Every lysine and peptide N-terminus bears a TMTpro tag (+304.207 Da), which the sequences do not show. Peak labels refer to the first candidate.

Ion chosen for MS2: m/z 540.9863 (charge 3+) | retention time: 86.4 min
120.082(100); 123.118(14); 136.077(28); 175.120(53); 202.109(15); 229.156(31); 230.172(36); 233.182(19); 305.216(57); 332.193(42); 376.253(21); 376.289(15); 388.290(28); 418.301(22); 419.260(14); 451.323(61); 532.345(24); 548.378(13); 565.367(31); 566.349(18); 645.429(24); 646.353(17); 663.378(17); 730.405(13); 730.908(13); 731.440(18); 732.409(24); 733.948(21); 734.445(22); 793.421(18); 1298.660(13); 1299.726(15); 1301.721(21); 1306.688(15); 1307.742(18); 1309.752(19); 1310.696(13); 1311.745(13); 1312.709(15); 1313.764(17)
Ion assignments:
451.32,y1
565.37,y2
663.38,b3
332.19,b3++
646.35,b3-NH3
793.42,b4-NH3
120.08,imm(F)
305.22,cleaved tag
Ranked matches:
1. RSDFFVNK | 0.90
Calculated mass: 1619.9281 Da | Precursor mass error: +5.5 ppm | Bonds covered: 3 of 7 | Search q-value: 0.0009 | Source protein: Probable E3 ubiquitin-protein ligase HERC4 (Herc4, Q6PAV2) | Location: 27-34 | Species: Mus musculus

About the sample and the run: Source organism: Mus musculus. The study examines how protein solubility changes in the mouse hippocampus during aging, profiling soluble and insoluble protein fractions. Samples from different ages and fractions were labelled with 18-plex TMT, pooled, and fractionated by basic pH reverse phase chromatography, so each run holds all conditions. Sample conditions: run type: fraction series; material: hippocampus; fraction: 12. Proteins were subjected to digestion with trypsin. The instrument was Orbitrap Exploris 480, and the fragmentation method was HCD.